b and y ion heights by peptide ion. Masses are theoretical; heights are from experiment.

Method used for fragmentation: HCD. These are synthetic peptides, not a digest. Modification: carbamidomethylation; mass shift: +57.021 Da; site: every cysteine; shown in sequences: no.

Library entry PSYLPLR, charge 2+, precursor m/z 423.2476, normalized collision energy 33
{"mz": 175.1190, "int": 22} "y1";{"mz": 185.0921, "int": 21} "b2";{"mz": 348.1554, "int": 14} "b3";{"mz": 385.2558, "int": 41} "y3";{"mz": 498.3398, "int": 20} "y4";{"mz": 661.4032, "int": 52} "y5";{"mz": 748.4352, "int": 100} "y6"

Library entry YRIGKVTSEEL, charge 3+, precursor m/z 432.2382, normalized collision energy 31
{"mz": 132.1019, "int": 100} "y1";{"mz": 320.1717, "int": 22} "b2";{"mz": 409.7478, "int": 10} "b7^2";{"mz": 433.2558, "int": 11} "b3";{"mz": 453.2638, "int": 12} "b8^2";{"mz": 490.2773, "int": 24} "b4";{"mz": 517.7851, "int": 19} "b9^2";{"mz": 582.3064, "int": 14} "b10^2";{"mz": 618.3722, "int": 25} "b5";{"mz": 717.4406, "int": 17} "b6"
{"mz": 818.4883, "int": 19} "b7"

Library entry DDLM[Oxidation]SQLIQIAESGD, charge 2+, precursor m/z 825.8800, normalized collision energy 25
{"mz": 134.0448, "int": 27} "y1";{"mz": 191.0663, "int": 29} "y2";{"mz": 278.0983, "int": 100} "y3";{"mz": 344.1452, "int": 16} "b3";{"mz": 407.1409, "int": 38} "y4";{"mz": 478.1780, "int": 59} "y5";{"mz": 491.1806, "int": 28} "b4";{"mz": 591.2620, "int": 39} "y6";{"mz": 706.2712, "int": 44} "b6";{"mz": 719.3206, "int": 72} "y7"
{"mz": 819.3553, "int": 99} "b7";{"mz": 832.4047, "int": 21} "y8";{"mz": 932.4393, "int": 66} "b8";{"mz": 945.4888, "int": 21} "y9";{"mz": 1060.4979, "int": 48} "b9";{"mz": 1173.5820, "int": 42} "b10";{"mz": 1244.6191, "int": 30} "b11"

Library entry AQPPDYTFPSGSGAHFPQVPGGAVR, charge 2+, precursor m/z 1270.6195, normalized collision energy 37
{"mz": 175.1190, "int": 19} "y1";{"mz": 200.1030, "int": 27} "b2";{"mz": 274.1874, "int": 3} "y2";{"mz": 297.1557, "int": 2} "b3";{"mz": 402.2459, "int": 3} "y4";{"mz": 459.2674, "int": 5} "y5";{"mz": 556.3202, "int": 85} "y6";{"mz": 655.3886, "int": 11} "y7";{"mz": 672.2988, "int": 2} "b6";{"mz": 718.8733, "int": 1} "y15^2"
{"mz": 773.3464, "int": 2} "b7";{"mz": 783.4471, "int": 5} "y8";{"mz": 810.9157, "int": 11} "y17^2";{"mz": 880.4999, "int": 100} "y9";{"mz": 884.4499, "int": 3} "y18^2";{"mz": 920.4149, "int": 2} "b8";{"mz": 934.9738, "int": 2} "y19^2";{"mz": 1016.5054, "int": 3} "y20^2";{"mz": 1027.5684, "int": 32} "y10";{"mz": 1122.5453, "int": 3} "y22^2"
{"mz": 1164.6272, "int": 17} "y11";{"mz": 1171.0717, "int": 15} "y23^2";{"mz": 1235.6643, "int": 4} "y12";{"mz": 1292.6858, "int": 7} "y13";{"mz": 1379.7179, "int": 3} "y14";{"mz": 1436.7394, "int": 7} "y15";{"mz": 1523.7714, "int": 6} "y16";{"mz": 1620.8241, "int": 44} "y17";{"mz": 1757.7919, "int": 2} "b17";{"mz": 1767.8926, "int": 6} "y18"
{"mz": 1868.9402, "int": 3} "y19"

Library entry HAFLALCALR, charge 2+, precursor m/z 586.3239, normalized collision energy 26
{"mz": 175.1190, "int": 5} "y1";{"mz": 209.1033, "int": 100} "b2";{"mz": 288.2030, "int": 1} "y2";{"mz": 356.1717, "int": 21} "b3";{"mz": 359.2401, "int": 2} "y3";{"mz": 407.2074, "int": 1} "b7^2";{"mz": 469.2558, "int": 14} "b4";{"mz": 482.2758, "int": 1} "y8^2";{"mz": 517.7944, "int": 1} "y9^2";{"mz": 519.2708, "int": 7} "y4"
{"mz": 540.2929, "int": 8} "b5";{"mz": 632.3549, "int": 13} "y5";{"mz": 653.3770, "int": 4} "b6";{"mz": 703.3920, "int": 29} "y6";{"mz": 813.4076, "int": 2} "b7";{"mz": 816.4760, "int": 31} "y7";{"mz": 884.4447, "int": 2} "b8";{"mz": 963.5444, "int": 97} "y8";{"mz": 997.5288, "int": 3} "b9";{"mz": 1034.5815, "int": 36} "y9"

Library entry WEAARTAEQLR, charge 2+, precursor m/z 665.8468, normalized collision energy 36
{"mz": 175.1190, "int": 100} "y1";{"mz": 288.2030, "int": 4} "y2";{"mz": 316.1292, "int": 32} "b2";{"mz": 387.1663, "int": 12} "b3";{"mz": 416.2616, "int": 32} "y3";{"mz": 437.2487, "int": 3} "y7^2";{"mz": 458.2196, "int": 4} "b8^2";{"mz": 472.7672, "int": 4} "y8^2";{"mz": 508.2858, "int": 89} "y9^2";{"mz": 522.2489, "int": 4} "b9^2"
{"mz": 545.3042, "int": 9} "y4";{"mz": 614.3045, "int": 12} "b5";{"mz": 616.3413, "int": 19} "y5";{"mz": 717.3890, "int": 42} "y6";{"mz": 786.3893, "int": 4} "b7";{"mz": 915.4319, "int": 33} "b8";{"mz": 1043.4905, "int": 24} "b9";{"mz": 1156.5746, "int": 14} "b10"

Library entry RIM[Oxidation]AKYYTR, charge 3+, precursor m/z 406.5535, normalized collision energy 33
{"mz": 175.1190, "int": 29} "y1";{"mz": 209.1176, "int": 9} "b3^2";{"mz": 220.1186, "int": 1} "y3^2";{"mz": 270.1924, "int": 18} "b2";{"mz": 276.1666, "int": 23} "y2";{"mz": 301.6503, "int": 3} "y4^2";{"mz": 308.6836, "int": 1} "b5^2";{"mz": 365.6978, "int": 2} "y5^2";{"mz": 390.2153, "int": 4} "b6^2";{"mz": 401.2163, "int": 3} "y6^2"
{"mz": 417.2278, "int": 16} "b3";{"mz": 439.2299, "int": 86} "y3";{"mz": 471.7469, "int": 1} "b7^2";{"mz": 474.7340, "int": 1} "y7^2";{"mz": 488.2650, "int": 15} "b4";{"mz": 522.2708, "int": 1} "b8^2";{"mz": 531.2761, "int": 2} "y8^2";{"mz": 602.2933, "int": 100} "y4";{"mz": 616.3599, "int": 7} "b5";{"mz": 730.3882, "int": 6} "y5"
{"mz": 779.4233, "int": 1} "b6";{"mz": 801.4254, "int": 3} "y6"

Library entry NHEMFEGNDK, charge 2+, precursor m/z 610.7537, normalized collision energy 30
{"mz": 147.1128, "int": 17} "y1";{"mz": 252.1091, "int": 100} "b2";{"mz": 262.1397, "int": 15} "y2";{"mz": 376.1827, "int": 6} "y3";{"mz": 381.1517, "int": 39} "b3";{"mz": 433.2041, "int": 35} "y4";{"mz": 512.1922, "int": 15} "b4";{"mz": 553.7322, "int": 60} "y9^2";{"mz": 562.2467, "int": 18} "y5";{"mz": 659.2606, "int": 8} "b5"
{"mz": 709.3151, "int": 30} "y6";{"mz": 788.3032, "int": 10} "b6";{"mz": 840.3557, "int": 59} "y7";{"mz": 845.3246, "int": 4} "b7";{"mz": 959.3676, "int": 4} "b8";{"mz": 969.3982, "int": 90} "y8";{"mz": 1074.3945, "int": 7} "b9"

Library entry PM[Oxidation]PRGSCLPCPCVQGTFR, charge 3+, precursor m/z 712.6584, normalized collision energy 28
{"mz": 175.1190, "int": 12} "y1";{"mz": 245.0954, "int": 13} "b2";{"mz": 401.6704, "int": 20} "b7^2";{"mz": 458.2124, "int": 24} "b8^2";{"mz": 480.2565, "int": 9} "y4";{"mz": 482.7371, "int": 34} "y8^2";{"mz": 506.7388, "int": 8} "b9^2";{"mz": 562.7524, "int": 6} "y9^2";{"mz": 586.7541, "int": 10} "b10^2";{"mz": 608.3151, "int": 17} "y5"
{"mz": 611.2788, "int": 20} "y10^2";{"mz": 707.3835, "int": 14} "y6";{"mz": 715.2958, "int": 7} "b12^2";{"mz": 867.4141, "int": 13} "y7";{"mz": 915.4175, "int": 43} "b8";{"mz": 946.4398, "int": 23} "y16^2";{"mz": 964.4669, "int": 100} "y8";{"mz": 1019.9575, "int": 5} "y17^2";{"mz": 1124.4976, "int": 12} "y9";{"mz": 1172.5010, "int": 5} "b10"
{"mz": 1221.5503, "int": 22} "y10"

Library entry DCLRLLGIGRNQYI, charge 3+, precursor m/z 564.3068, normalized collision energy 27
{"mz": 132.1019, "int": 23} "y1";{"mz": 273.1287, "int": 3} "b4^2";{"mz": 276.0649, "int": 8} "b2";{"mz": 295.1652, "int": 12} "y2";{"mz": 329.6707, "int": 5} "b5^2";{"mz": 375.6983, "int": 1} "y6^2";{"mz": 386.2127, "int": 6} "b6^2";{"mz": 389.1489, "int": 1} "b3";{"mz": 414.7234, "int": 8} "b7^2";{"mz": 423.2238, "int": 1} "y3"
{"mz": 432.2403, "int": 2} "y7^2";{"mz": 460.7511, "int": 2} "y8^2";{"mz": 471.2655, "int": 3} "b8^2";{"mz": 499.7762, "int": 1} "b9^2";{"mz": 517.2931, "int": 1} "y9^2";{"mz": 545.2501, "int": 4} "b4";{"mz": 577.8268, "int": 2} "b10^2";{"mz": 634.8483, "int": 5} "b11^2";{"mz": 651.8857, "int": 5} "y11^2";{"mz": 658.3341, "int": 13} "b5"
{"mz": 693.3679, "int": 2} "y5";{"mz": 698.8775, "int": 100} "b12^2";{"mz": 708.4277, "int": 20} "y12^2";{"mz": 750.3893, "int": 24} "y6";{"mz": 771.4182, "int": 7} "b6";{"mz": 780.4092, "int": 55} "b13^2";{"mz": 788.4431, "int": 1} "y13^2";{"mz": 828.4396, "int": 19} "b7";{"mz": 863.4734, "int": 2} "y7";{"mz": 920.4948, "int": 11} "y8"
{"mz": 941.5237, "int": 1} "b8";{"mz": 1033.5789, "int": 1} "y9"

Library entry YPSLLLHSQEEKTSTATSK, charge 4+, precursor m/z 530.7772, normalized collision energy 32
{"mz": 147.1128, "int": 29} "y1";{"mz": 234.1448, "int": 27} "y2";{"mz": 261.1234, "int": 22} "b2";{"mz": 335.1925, "int": 14} "y3";{"mz": 406.2296, "int": 8} "y4";{"mz": 476.7509, "int": 14} "y9^2";{"mz": 478.5671, "int": 14} "y13^3";{"mz": 507.2773, "int": 20} "y5";{"mz": 516.2618, "int": 7} "y14^3";{"mz": 553.9565, "int": 21} "y15^3"
{"mz": 591.6511, "int": 29} "y16^3";{"mz": 594.3093, "int": 32} "y6";{"mz": 605.3015, "int": 7} "y11^2";{"mz": 620.6618, "int": 84} "y17^3";{"mz": 648.8175, "int": 61} "y12^2";{"mz": 649.3248, "int": 28} "b11^2";{"mz": 653.0128, "int": 100} "y18^3";{"mz": 695.3570, "int": 46} "y7";{"mz": 717.3470, "int": 99} "y13^2";{"mz": 773.8890, "int": 58} "y14^2"
{"mz": 823.4520, "int": 16} "y8";{"mz": 830.4310, "int": 67} "y15^2";{"mz": 886.9731, "int": 18} "y16^2";{"mz": 930.4891, "int": 45} "y17^2";{"mz": 952.4946, "int": 15} "y9";{"mz": 1081.5371, "int": 5} "y10";{"mz": 1296.6278, "int": 8} "y12"

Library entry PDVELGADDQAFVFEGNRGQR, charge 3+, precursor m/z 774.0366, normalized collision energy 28
{"mz": 175.1190, "int": 2} "y1";{"mz": 213.0870, "int": 56} "b2";{"mz": 303.1775, "int": 1} "y2";{"mz": 312.1554, "int": 31} "b3";{"mz": 344.1859, "int": 1} "y6^2";{"mz": 360.1990, "int": 1} "y3";{"mz": 408.7072, "int": 1} "y7^2";{"mz": 441.1980, "int": 39} "b4";{"mz": 482.2414, "int": 1} "y8^2";{"mz": 531.7756, "int": 1} "y9^2"
{"mz": 554.2820, "int": 13} "b5";{"mz": 605.3098, "int": 1} "y10^2";{"mz": 611.3035, "int": 2} "b6";{"mz": 640.8284, "int": 2} "y11^2";{"mz": 682.3406, "int": 1} "b7";{"mz": 687.3645, "int": 2} "y6";{"mz": 704.8577, "int": 17} "y12^2";{"mz": 762.3711, "int": 16} "y13^2";{"mz": 797.3676, "int": 1} "b8";{"mz": 819.8846, "int": 15} "y14^2"
{"mz": 855.4031, "int": 17} "y15^2";{"mz": 883.9139, "int": 100} "y16^2";{"mz": 912.3945, "int": 1} "b9";{"mz": 940.4559, "int": 45} "y17^2";{"mz": 963.4755, "int": 1} "y8";{"mz": 1004.9772, "int": 27} "y18^2";{"mz": 1054.5115, "int": 15} "y19^2";{"mz": 1112.0249, "int": 12} "y20^2"

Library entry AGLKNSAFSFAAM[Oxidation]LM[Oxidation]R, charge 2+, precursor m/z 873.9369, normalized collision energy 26
{"mz": 175.1190, "int": 18} "y1";{"mz": 242.1499, "int": 7} "b3";{"mz": 370.2449, "int": 30} "b4";{"mz": 484.2878, "int": 66} "b5";{"mz": 571.3198, "int": 47} "b6";{"mz": 642.3569, "int": 75} "b7";{"mz": 653.3109, "int": 17} "y5";{"mz": 724.3480, "int": 43} "y6";{"mz": 753.3656, "int": 75} "y13^2";{"mz": 789.4254, "int": 49} "b8"
{"mz": 838.4184, "int": 17} "y15^2";{"mz": 871.4164, "int": 48} "y7";{"mz": 876.4574, "int": 29} "b9";{"mz": 958.4485, "int": 85} "y8";{"mz": 1105.5168, "int": 100} "y9";{"mz": 1176.5540, "int": 38} "y10";{"mz": 1263.5861, "int": 46} "y11";{"mz": 1377.6290, "int": 85} "y12"

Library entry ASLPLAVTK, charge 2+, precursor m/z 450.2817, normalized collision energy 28
{"mz": 147.1128, "int": 2} "y1";{"mz": 159.0764, "int": 9} "b2";{"mz": 248.1605, "int": 3} "y2";{"mz": 272.1605, "int": 1} "b3";{"mz": 314.7050, "int": 35} "y6^2";{"mz": 347.2289, "int": 4} "y3";{"mz": 369.2133, "int": 1} "b4";{"mz": 371.2471, "int": 9} "y7^2";{"mz": 418.2660, "int": 7} "y4";{"mz": 482.2973, "int": 4} "b5"
{"mz": 531.3501, "int": 8} "y5";{"mz": 628.4028, "int": 100} "y6";{"mz": 741.4869, "int": 10} "y7";{"mz": 828.5189, "int": 5} "y8"